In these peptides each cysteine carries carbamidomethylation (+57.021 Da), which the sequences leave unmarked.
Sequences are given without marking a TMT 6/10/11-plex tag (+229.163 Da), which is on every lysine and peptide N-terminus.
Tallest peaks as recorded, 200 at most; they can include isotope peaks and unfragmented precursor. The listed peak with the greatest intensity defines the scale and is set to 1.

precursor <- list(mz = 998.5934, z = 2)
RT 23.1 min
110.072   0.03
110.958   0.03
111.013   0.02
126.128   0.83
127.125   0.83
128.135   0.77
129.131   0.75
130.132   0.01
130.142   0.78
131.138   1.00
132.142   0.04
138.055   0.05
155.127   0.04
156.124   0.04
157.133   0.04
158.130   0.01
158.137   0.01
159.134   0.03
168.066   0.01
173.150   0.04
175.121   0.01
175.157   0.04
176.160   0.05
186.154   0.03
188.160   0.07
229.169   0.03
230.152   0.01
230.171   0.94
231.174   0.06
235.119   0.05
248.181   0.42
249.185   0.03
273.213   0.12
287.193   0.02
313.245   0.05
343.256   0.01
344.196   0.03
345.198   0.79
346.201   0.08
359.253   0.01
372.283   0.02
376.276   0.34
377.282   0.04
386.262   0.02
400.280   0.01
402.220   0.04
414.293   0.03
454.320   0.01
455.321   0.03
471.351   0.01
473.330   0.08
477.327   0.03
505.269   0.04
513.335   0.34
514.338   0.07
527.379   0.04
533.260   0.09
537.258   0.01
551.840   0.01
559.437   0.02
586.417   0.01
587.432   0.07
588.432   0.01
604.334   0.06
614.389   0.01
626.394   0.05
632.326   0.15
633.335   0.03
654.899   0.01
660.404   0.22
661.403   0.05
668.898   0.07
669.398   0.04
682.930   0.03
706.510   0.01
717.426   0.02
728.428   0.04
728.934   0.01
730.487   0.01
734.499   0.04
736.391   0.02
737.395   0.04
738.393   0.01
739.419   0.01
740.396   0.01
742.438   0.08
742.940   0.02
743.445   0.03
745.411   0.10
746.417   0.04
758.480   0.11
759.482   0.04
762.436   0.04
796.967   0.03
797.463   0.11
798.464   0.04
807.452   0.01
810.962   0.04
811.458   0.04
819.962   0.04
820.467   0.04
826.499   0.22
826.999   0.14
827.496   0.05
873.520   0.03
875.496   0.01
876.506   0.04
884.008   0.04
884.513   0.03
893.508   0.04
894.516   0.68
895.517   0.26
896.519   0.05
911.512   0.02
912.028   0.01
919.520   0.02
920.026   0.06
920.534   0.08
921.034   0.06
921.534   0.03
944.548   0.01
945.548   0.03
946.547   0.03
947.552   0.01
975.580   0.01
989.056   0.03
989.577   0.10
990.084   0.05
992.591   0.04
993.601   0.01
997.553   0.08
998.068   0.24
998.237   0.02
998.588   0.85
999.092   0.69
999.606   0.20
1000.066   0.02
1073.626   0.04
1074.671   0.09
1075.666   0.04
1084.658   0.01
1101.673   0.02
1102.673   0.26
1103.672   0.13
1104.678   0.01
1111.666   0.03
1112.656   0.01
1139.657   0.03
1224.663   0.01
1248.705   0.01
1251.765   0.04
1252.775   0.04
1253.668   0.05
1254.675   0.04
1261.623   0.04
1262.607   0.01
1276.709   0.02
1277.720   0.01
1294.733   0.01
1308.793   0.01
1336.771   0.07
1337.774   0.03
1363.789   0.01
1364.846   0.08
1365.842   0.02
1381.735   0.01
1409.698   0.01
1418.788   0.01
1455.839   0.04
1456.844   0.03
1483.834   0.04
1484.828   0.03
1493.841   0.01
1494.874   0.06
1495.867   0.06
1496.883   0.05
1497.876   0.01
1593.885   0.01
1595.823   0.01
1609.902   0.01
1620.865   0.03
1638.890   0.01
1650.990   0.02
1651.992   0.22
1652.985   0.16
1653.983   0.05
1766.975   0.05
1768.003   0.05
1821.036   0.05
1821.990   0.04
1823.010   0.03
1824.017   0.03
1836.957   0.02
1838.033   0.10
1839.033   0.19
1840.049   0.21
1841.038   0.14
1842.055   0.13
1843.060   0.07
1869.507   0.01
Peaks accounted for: y1+ = 376.276; y2+ = 513.335; y3+ = 660.404; y4+ = 797.463; y5+ = 894.516; y6+ = 1251.765; y6++ = 626.394; y7+ = 1364.846; y7++ = 682.930; y10+ = 1651.992; y10++ = 826.499; b1+ = 345.198; b2+ = 402.220; b3+ = 533.260; b4+ = 632.326; b5+ = 745.411; b6+ = 1102.673; b6++ = 551.840; b8+ = 1336.771; b8++ = 668.898; b9+ = 1483.834; b9++ = 742.438; b10++ = 810.962; y1-NH3+ = 359.253; b6-H2O+ = 1084.658; a3+ = 505.269; a4+ = 604.334; a6+ = 1074.671; a8+ = 1308.793; precursor-H2O++ = 989.577; precursor++ = 998.588; internal-PH = 235.119; internal-KP = 455.321; internal-LK = 471.351; imm H = 110.072; tag ion = 230.171; reporter = 126.128; reporter = 127.125; reporter = 128.135; reporter = 129.131; reporter = 130.132; reporter = 130.142; reporter = 131.138; reporter isotope = 132.142; tag ion isotope = 231.174; b1+ isotope = 346.201; y1+ isotope = 377.282; y2+ isotope = 514.338; b4+ isotope = 633.335; y3+ isotope = 661.403; b8++ isotope = 669.398; b9++ isotope = 742.940; b9++ 2nd isotope = 743.445; b5+ isotope = 746.417; y4+ isotope = 798.464; b10++ isotope = 811.458; y10++ isotope = 826.999; y10++ 2nd isotope = 827.496; y5+ isotope = 895.517; y5+ 2nd isotope = 896.519; precursor-H2O++ isotope = 990.084; precursor++ isotope = 999.092; a6+ isotope = 1075.666; b6+ isotope = 1103.672; b6+ 2nd isotope = 1104.678; y6+ isotope = 1252.775; b8+ isotope = 1337.774; y7+ isotope = 1365.842; b9+ isotope = 1484.828; y10+ isotope = 1652.985; y10+ 2nd isotope = 1653.983
Rank 1: N[Deamidated]GMVLKPHFHK
Match confidence: very strong, 99%
Mods: deamidation on N1
Formula: C84[13C]12H153N20[15N]3O20S
Mass error: +1.3 ppm
Intensity explained: 72%
Backbone bonds with an ion: 10 of 10
Protein match: Large ribosomal subunit protein eL13 (RPL13, P26373)
Protein positions: 6-16
Order taken from the database: none

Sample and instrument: The specimen is from Homo sapiens. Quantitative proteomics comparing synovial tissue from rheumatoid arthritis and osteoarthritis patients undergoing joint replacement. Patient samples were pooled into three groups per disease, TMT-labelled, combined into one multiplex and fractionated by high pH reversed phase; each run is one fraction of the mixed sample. Sample details: run type: fraction series; material: synovial tissue; mixed groups: rheumatoid arthritis pools and osteoarthritis pools; extract: high pH reversed-phase peptide fraction. Cleaved with trypsin. Instrument: Q Exactive; fragmentation: HCD.